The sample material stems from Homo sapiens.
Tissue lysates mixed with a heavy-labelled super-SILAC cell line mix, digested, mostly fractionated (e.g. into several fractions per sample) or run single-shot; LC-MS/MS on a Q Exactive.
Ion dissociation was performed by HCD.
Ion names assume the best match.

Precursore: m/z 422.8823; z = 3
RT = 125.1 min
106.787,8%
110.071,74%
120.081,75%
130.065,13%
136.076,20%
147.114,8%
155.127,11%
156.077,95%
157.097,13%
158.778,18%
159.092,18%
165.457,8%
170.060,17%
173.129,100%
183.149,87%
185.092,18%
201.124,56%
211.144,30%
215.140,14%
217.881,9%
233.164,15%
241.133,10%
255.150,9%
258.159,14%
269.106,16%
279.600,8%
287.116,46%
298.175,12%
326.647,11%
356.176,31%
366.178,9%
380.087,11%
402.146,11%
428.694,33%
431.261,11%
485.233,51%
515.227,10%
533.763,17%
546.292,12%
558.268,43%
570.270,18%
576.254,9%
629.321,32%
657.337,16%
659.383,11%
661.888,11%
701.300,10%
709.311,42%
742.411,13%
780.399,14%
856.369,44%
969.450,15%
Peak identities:
110.071	imm(H)
120.081	imm(F)
156.077	y1
157.097	SP-CO internal
173.129	a2
183.149	PL-CO internal
185.092	SP internal
201.124	b2
211.144	PL internal
269.106	y2-H2O
287.116	y2
298.175	b3
326.647	y5²⁺
356.176	y9³⁺
366.178	HLD internal
402.146	y3
428.694	y7²⁺
485.233	y8²⁺
515.227	y4
533.763	y9²⁺
709.311	y6
856.369	y7
969.450	y8
Assignment: ISPLFGHLDMH
Certainty: 0.99
Modifications: none; Theoretical neutral mass: 1265.6227 Da; Backbone bonds with an ion: 9 of 10; Protein: Branched-chain alpha-ketoacid dehydrogenase kinase (BCKDK, O14874); Organism: Homo sapiens; Precursor neutral mass: 1265.625 Da; Order not fixed by the main ion series: I1-S2